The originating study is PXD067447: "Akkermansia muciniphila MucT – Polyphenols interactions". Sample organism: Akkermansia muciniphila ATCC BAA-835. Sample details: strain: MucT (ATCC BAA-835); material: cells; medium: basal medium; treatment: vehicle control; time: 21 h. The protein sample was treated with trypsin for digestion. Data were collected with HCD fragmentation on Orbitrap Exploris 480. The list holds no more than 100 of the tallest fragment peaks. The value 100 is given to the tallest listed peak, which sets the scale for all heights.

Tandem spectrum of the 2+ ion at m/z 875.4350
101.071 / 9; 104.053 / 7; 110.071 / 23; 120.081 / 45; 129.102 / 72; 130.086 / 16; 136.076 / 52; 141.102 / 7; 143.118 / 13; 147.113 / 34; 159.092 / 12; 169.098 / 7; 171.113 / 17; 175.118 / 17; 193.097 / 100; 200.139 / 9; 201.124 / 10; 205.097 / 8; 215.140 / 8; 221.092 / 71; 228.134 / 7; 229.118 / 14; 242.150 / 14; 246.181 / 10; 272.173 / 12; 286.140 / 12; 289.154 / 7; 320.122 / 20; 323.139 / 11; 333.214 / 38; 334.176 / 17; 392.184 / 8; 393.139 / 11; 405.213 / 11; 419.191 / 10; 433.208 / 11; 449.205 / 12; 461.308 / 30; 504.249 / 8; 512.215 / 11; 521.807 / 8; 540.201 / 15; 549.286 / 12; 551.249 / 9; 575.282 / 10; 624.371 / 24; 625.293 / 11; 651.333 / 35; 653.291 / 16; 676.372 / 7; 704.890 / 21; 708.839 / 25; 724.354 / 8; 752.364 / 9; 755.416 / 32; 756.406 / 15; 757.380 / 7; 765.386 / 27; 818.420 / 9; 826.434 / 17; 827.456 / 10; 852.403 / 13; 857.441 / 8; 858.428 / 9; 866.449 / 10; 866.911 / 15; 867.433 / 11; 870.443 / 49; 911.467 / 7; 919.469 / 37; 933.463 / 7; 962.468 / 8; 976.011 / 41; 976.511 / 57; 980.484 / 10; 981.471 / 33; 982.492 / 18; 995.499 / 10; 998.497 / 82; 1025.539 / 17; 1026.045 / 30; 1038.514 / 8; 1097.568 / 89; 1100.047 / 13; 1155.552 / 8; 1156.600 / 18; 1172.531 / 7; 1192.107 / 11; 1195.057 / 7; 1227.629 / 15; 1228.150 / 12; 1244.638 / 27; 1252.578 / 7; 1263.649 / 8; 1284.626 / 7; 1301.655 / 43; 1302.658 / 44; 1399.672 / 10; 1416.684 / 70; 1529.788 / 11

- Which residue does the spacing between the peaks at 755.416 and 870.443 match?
  Observed difference: 115.027. Matching residue: aspartate (D). Residue mass: 115.027.

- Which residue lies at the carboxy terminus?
  Lysine, symbol K.

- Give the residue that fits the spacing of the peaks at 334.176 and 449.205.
  Observed difference: 115.029. Matching residue: aspartate (D). Residue mass: 115.027.

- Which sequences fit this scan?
  GYIDGFVQDMYKSVK - confident

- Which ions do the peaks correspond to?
  193.097,a2
1097.568,y9
998.497,y8
129.102,y1-H2O
221.092,b2
1416.684,y12
136.076,immonium Y
870.443,y7
120.081,immonium F
1302.658,y11 M+1
1301.655,y11
333.214,y3
651.333,y11++
147.113,y1
981.471,y8-NH3
755.416,y6
461.308,y4
765.386,y13++
1244.638,y10
708.839,y12++
624.371,y5
320.122,int. DGF
334.176,b3
130.086,y1-NH3
653.291,b6
866.911,prec-NH3++
229.118,int. ID
449.205,b4
549.286,y9++
286.140,int. IDG
433.208,int. IDGF
980.484,y8-H2O
201.124,int. ID-CO
419.191,int. DGFV
246.181,y2
101.071,immonium Q
752.364,b7
200.139,int. VQ-CO
205.097,int. GF
392.184,int. YID
1284.626,y11-NH3
104.053,immonium M
228.134,int. VQ